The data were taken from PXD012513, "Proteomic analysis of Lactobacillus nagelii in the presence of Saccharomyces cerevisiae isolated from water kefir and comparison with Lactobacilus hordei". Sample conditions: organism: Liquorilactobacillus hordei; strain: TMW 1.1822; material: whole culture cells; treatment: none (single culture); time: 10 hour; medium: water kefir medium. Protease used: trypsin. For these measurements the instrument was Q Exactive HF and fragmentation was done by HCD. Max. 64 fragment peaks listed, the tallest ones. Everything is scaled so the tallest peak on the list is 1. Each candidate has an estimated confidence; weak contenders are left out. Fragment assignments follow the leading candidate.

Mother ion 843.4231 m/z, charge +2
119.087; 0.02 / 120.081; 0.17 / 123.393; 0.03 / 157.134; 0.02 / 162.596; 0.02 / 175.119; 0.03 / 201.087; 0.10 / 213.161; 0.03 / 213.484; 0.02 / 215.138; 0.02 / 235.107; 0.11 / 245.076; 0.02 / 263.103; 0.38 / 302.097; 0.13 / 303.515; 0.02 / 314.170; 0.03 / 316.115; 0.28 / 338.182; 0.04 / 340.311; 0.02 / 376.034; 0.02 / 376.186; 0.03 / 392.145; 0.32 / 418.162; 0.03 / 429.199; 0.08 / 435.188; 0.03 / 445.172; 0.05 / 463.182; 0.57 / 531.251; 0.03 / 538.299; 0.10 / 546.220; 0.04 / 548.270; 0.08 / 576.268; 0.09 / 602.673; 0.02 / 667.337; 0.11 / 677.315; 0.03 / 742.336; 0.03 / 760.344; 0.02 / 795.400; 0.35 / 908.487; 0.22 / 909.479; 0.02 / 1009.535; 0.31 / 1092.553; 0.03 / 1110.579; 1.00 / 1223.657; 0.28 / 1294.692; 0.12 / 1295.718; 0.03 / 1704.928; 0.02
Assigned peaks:
m/z 175.119: y1 +R
m/z 338.182: y2 +Y
m/z 538.299: y4 +SL
m/z 667.337: y5 +E
m/z 795.400: y6 +Q
m/z 908.487: y7 +I
m/z 1009.535: y8 +T
m/z 1110.579: y9 +T
m/z 1223.657: y10 +I
m/z 1294.692: y11 +A
m/z 263.103: b2 +FD
m/z 392.145: b3 +E
m/z 463.182: b4 +A
m/z 576.268: b5 +I
m/z 677.315: b6 +T
m/z 445.172: b4-H2O
m/z 760.344: b7-H2O
m/z 235.107: a2
m/z 435.188: a4
m/z 548.270: a5
m/z 201.087: internal-EA
m/z 215.138: internal-IT
m/z 245.076: internal-DE
m/z 314.170: internal-EAI
m/z 316.115: internal-DEA
m/z 429.199: internal-DEAI
m/z 120.081: imm(F)
Proposed sequence: FDEAITTIQESLYR
Confidence in the match: 99%
Mods: none; Calculated monoisotopic mass: 1684.8308 Da; Precursor mass error: +0.5 ppm; Matched intensity: 89%; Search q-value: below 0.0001; Protein match: 2,5-diketo-D-gluconic acid reductase (BSQ49_02415, A0A3Q8C8T7); Measured neutral mass: 1684.832 Da